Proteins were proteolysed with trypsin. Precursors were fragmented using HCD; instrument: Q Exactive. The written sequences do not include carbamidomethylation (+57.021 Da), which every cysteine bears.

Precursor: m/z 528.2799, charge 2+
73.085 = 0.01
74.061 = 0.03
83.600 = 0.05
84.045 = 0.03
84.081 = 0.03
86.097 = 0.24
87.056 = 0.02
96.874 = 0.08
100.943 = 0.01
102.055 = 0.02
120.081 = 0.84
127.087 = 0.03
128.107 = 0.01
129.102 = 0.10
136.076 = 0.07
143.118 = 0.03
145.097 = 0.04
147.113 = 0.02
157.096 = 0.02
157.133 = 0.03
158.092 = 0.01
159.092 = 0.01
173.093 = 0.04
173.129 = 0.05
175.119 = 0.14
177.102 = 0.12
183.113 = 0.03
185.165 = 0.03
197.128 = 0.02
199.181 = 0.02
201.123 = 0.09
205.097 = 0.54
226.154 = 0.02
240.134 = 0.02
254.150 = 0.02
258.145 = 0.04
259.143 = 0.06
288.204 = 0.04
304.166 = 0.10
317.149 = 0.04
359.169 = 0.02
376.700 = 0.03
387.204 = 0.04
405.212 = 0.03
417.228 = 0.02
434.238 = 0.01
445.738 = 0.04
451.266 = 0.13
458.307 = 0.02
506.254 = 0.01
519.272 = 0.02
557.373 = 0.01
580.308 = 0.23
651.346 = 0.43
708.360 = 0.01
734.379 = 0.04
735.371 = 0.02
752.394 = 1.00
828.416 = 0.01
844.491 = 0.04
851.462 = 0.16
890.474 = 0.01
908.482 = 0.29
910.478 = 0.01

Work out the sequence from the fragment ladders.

A neutral mass of 1054.545 Da follows from the precursor at m/z 528.2799 with charge 2+.

y ions read from the C-terminal end; the starting point is water plus a proton (19.018):
y1 175.119: +156.101 = R
y2 288.204: +113.085 = L/I
y3 451.266: +163.062 = Y
y4 580.308: +129.042 = E
y5 651.346: +71.038 = A
y6 752.394: +101.048 = T
y7 851.462: +99.068 = V
y8 908.482: +57.020 = G
From the end of the y ladder to the whole peptide (MH+): 147.07 = F

b fragments, read from the N-terminus, starting with one proton (1.007):
b2 205.097: +204.090 = a gap consistent with F + G
b3 304.166: +99.069 = V
b4 405.212: +101.046 = T

Result: FGVTAEYLR, 1054.545 Da (calculated). The steps do not tell L from I, so the letters chosen there are not shown by the ladders.

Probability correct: 99%
Marked peaks:
| m/z | ion |
|---|---|
| 74.061 | immonium T |
| 84.045 | immonium E-H2O |
| 86.097 | immonium L/I |
| 102.055 | immonium E |
| 120.081 | immonium F |
| 129.102 | int GV-CO |
| 136.076 | immonium Y |
| 145.097 | int TA-CO |
| 157.096 | int GV |
| 158.092 | y1-NH3 |
| 173.093 | int TA |
| 173.129 | int VT-CO |
| 175.119 | y1 |
| 177.102 | a2 |
| 183.113 | int VT-H2O |
| 201.123 | int VT |
| 205.097 | b2 |
| 240.134 | int GVT-H2O |
| 258.145 | int GVT |
| 288.204 | y2 |
| 304.166 | b3 |
| 376.700 | y6++ |
| 387.204 | b4-H2O |
| 405.212 | b4 |
| 417.228 | y7-H2O++ |
| 434.238 | y3-NH3 |
| 445.738 | y8-H2O++ |
| 451.266 | y3 |
| 519.272 | prec-H2O++ |
| 580.308 | y4 |
| 651.346 | y5 |
| 734.379 | y6-H2O |
| 735.371 | y6-NH3 |
| 752.394 | y6 |
| 851.462 | y7 |
| 890.474 | y8-H2O |
| 908.482 | y8 |